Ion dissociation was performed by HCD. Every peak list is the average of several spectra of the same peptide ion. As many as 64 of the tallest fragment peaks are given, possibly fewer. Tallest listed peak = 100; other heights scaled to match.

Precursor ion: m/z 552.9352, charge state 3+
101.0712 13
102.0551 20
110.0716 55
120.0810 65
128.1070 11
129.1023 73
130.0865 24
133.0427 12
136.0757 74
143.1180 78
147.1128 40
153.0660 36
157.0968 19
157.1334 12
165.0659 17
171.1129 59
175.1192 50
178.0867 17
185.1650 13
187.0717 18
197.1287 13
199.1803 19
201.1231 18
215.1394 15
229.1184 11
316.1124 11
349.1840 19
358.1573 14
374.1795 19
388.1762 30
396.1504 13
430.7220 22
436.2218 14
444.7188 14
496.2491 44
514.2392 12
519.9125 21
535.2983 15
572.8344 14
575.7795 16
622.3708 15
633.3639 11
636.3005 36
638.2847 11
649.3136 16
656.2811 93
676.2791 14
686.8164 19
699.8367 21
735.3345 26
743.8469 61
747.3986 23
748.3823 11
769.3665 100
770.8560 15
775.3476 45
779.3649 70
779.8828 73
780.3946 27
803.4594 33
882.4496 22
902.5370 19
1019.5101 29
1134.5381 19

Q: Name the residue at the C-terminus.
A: That is arginine (R).

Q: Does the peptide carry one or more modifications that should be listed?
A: Yes, the peptide bears carbamidomethylation on C10.

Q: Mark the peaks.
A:
y1 175.1192
y3 349.1840
y4 496.2491
y5 656.2811
y6 769.3665
y7 882.4496
y8 1019.5101
y9 1134.5381
y10^2 636.3005
y12^2 743.8469
y13^2 779.3649
y13^3 519.9125
b2 171.1129
b6 638.2847
b7 775.3476
b7^2 388.1762
b8^2 444.7188
y12-17^2 735.3345
y13-17^2 770.8560
a2 143.1180
imm(H) 110.0716
imm(F) 120.0810
imm(C(cam)) 133.0427

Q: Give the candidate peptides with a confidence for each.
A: VANTHDHILC[+57.0215]FSSR (0.99)